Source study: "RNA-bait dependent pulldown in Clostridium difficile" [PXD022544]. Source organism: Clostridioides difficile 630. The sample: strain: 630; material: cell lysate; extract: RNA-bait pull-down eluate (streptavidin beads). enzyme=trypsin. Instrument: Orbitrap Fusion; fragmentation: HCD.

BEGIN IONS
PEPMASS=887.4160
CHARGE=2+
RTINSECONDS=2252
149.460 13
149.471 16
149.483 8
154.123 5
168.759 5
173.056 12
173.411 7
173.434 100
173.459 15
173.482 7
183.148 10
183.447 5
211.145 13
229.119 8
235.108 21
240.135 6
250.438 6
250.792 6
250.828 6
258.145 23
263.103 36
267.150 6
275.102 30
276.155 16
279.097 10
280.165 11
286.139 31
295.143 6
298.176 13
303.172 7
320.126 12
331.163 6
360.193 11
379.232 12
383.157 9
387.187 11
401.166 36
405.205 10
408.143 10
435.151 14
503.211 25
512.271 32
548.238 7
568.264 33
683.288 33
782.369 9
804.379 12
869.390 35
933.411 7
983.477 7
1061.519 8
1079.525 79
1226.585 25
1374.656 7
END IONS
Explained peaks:
- 276.16: y2 +EK
- 405.21: y3 +E
- 568.26: y4 +Y
- 683.29: y5 +D
- 782.37: y6 +V
- 869.39: y7 +S
- 1079.53: y9 +PL
- 1226.59: y10 +F
- 173.06: b2 +DG
- 286.14: b3 +I
- 401.17: b4 +D
- 548.24: b5 +F
- 387.19: y3-H2O
- 1061.52: y9-H2O
- 383.16: b4-H2O
- 258.15: a3
- 183.15: int PL-CO
- 211.15: int PL
- 229.12: int ID
- 235.11: int DF-CO
- 263.10: int DF
- 267.15: int FF-CO
- 279.10: int DY
- 280.17: int PLS-H2O
- 295.14: int FF
- 298.18: int PLS
- 408.14: int DYE
- 512.27: int PLSVD
First choice: DGIDFFPLSVDYEEK (confidence 99%)
PTMs: none
Elemental formula: C82H116N16O28
Monoisotopic mass: 1772.8145 Da
Explained intensity: 61%
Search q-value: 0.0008
From protein: Polyribonucleotide nucleotidyltransferase (pnp, Q18BI4)
Protein positions: 52-66
Organism: Clostridioides difficile
Neutral mass: 1772.817 Da
Order not fixed by the main ion series: D1-G2, P7-L8, E14-K15